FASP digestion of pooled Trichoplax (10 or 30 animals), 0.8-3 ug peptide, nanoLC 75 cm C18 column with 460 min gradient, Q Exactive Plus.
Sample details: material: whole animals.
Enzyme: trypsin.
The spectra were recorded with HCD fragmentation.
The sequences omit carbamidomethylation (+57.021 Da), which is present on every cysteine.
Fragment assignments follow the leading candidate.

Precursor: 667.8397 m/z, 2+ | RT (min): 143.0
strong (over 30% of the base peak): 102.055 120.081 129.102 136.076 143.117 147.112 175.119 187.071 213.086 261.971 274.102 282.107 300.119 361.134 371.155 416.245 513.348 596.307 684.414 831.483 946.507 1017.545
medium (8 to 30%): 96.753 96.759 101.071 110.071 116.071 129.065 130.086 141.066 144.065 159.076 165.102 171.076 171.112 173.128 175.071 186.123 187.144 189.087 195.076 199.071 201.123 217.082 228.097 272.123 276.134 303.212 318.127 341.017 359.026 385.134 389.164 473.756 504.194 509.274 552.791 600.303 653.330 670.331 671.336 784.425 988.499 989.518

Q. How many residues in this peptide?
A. 12 amino acid residues.

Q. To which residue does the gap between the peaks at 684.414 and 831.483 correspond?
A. The residue matching the gap of 147.069 is phenylalanine (F), residue mass 147.068.

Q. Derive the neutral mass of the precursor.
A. It comes to 1333.665 Da, via (m/z − 1.00728) × 2.

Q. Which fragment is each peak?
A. {"147.112": "y1 +K", "303.212": "y2 +R", "513.348": "y4 +PL", "684.414": "y6 +GN", "831.483": "y7 +F", "416.245": "y7²⁺", "946.507": "y8 +D", "473.756": "y8²⁺", "1017.545": "y9 +A", "509.274": "y9²⁺", "552.791": "y10²⁺ +S", "596.307": "y11²⁺ +S", "144.065": "b1 +[Acetyl]-T", "318.127": "b3 +SS", "389.164": "b4 +A", "504.194": "b5 +D", "129.102": "y1-H2O", "130.086": "y1-NH3", "213.086": "b2-H2O", "300.119": "b3-H2O", "371.155": "b4-H2O", "116.071": "a1", "141.066": "int SA-H2O", "159.076": "int SA", "175.071": "int SS", "187.071": "int AD", "274.102": "int SAD", "361.134": "int SSAD", "120.081": "F immonium"}

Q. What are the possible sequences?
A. [Acetyl]-TSSADFGNPLRK, probability 99%

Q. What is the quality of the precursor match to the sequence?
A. +1.7 ppm, based on a calculated m/z of 667.8386.

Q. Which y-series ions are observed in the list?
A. y1, y2, y4, y6, y7, y8, y9, y10 and y11.